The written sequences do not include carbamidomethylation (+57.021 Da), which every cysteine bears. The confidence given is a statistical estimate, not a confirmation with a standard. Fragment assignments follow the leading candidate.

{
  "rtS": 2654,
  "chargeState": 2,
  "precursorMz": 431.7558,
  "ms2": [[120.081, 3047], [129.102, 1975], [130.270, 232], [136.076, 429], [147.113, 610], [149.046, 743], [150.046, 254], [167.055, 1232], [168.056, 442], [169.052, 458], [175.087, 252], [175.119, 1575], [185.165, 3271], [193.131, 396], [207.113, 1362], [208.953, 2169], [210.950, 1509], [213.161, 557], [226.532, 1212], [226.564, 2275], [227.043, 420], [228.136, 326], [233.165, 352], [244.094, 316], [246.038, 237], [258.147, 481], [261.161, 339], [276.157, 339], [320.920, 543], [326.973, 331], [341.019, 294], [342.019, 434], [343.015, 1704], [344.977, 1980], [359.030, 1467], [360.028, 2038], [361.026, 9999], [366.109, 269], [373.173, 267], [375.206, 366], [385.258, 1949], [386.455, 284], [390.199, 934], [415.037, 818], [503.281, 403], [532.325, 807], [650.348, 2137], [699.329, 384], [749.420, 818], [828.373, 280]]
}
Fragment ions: y1 +K at 147.11; y2 +E at 276.16; y3 +N at 390.20; y4 +L at 503.28; y5 +F at 650.35; y6 +V at 749.42; b2 +IV at 213.16; y1-H2O at 129.10; y2-H2O at 258.15; y3-NH3 at 373.17; a2 at 185.17; internal-FLN at 375.21; immonium F at 120.08
Candidate: IVFLNEK
How sure: 99%
Elemental formula: C41H67N9O11
Monoisotopic mass: 861.4960 Da
Matched intensity: 27%
Backbone bonds with an ion: 6 of 6
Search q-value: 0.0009
Precursor neutral mass: 861.497 Da
Order not fixed by the main ion series: none

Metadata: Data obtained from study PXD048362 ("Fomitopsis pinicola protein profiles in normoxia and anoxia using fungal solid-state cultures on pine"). This sample is of Fomitopsis pinicola origin. The digestion used trypsin. Acquisition was done on Orbitrap Exploris 480.